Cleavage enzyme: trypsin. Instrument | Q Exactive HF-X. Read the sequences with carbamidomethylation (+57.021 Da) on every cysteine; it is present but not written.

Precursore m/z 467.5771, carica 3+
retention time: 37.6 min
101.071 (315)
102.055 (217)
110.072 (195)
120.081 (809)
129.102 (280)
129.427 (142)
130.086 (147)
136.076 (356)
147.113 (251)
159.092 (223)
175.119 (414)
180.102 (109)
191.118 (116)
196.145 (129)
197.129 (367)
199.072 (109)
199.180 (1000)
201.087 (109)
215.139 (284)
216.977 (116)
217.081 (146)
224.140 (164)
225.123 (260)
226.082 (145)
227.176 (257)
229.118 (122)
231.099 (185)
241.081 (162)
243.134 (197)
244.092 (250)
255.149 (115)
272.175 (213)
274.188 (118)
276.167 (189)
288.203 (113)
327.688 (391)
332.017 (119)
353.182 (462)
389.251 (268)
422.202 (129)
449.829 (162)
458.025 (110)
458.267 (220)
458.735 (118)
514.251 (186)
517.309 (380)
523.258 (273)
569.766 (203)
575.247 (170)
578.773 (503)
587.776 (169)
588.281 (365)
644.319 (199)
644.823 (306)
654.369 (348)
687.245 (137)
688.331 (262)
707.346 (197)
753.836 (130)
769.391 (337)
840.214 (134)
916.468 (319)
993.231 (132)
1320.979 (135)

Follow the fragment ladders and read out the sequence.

The precursor is at m/z 467.5771, its charge is 3+, and its neutral mass is 1399.709 Da.

y series read C-terminus first; origin at water plus a proton (19.018):
y1 175.119: +156.101 = R
y2 276.167: +101.048 = T
y3 389.251: +113.084 = L/I
y4 517.309: +128.058 = Q
y5 654.369: +137.060 = H
y6 769.391: +115.022 = D
y7 916.468: +147.077 = F
From the last y ion up to MH+: 484.25 = a stretch of undetermined residues

That gives {484.25}FDHQLTR; these steps do not settle the rest. Any L could be I.

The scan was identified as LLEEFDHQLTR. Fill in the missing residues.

LLEE weighs 484.253, for the gap of 484.25.
The peptide's calculated mass is 1399.710 Da.

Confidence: very high, 99%
Fragment matches:
immonium Q 101.07
immonium E 102.06
immonium H 110.07
immonium F 120.08
y1 175.12
int LT-H2O 197.13
a2 199.18
int LT 215.14
int LE-H2O 225.12
b2 227.18
int LE 243.13
y2 276.17
y5++ 327.69
y3 389.25
y7++ 458.74
y8-H2O++ 514.25
y4 517.31
y8++ 523.26
y9-H2O++ 578.77
y9++ 587.78
y10++ 644.32
y10++ M+1 644.82
y5 654.37
y6 769.39
y7 916.47